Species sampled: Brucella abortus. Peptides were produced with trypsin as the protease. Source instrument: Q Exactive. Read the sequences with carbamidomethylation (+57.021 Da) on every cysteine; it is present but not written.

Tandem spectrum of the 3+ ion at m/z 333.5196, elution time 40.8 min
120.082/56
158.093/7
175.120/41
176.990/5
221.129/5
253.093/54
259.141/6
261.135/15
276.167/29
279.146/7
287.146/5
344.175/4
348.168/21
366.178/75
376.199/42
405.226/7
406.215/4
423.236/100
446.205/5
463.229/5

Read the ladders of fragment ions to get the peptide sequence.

Precursor m/z = 333.5196, charge = 3+, neutral mass = 997.537 Da.

y series (read from the C-terminus; start 19.018, water plus a proton):
y1 175.120: +156.102 = R
y2 276.167: +101.047 = T
y3 423.236: +147.069 = F
From the last y ion to the whole peptide (MH+): 575.31 = an unassigned stretch

Stepping through the b ions from the N-terminus, beginning from a proton (1.007):
b2 253.093: +252.086 = possibly D + H
b3 366.178: +113.085 = L/I
b4 463.229: +97.051 = P

b 463.229 plus y 423.236 differs from the neutral mass plus two protons by 113.09 = L/I

Result: [252.086 Da]LPLFTR, incomplete where a mass is shown. I and L are not distinguished.

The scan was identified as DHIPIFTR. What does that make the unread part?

252.086 = DH (calculated 252.086)
The peptide's calculated mass is 997.535 Da.

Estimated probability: 0.99
Assigned peaks: y1 = 175.120; y2 = 276.167; y3 = 423.236; b2 = 253.093; b3 = 366.178; b4 = 463.229; y1-NH3 = 158.093; y2-NH3 = 259.141; y3-H2O = 405.226; b3-H2O = 348.168; immonium F = 120.082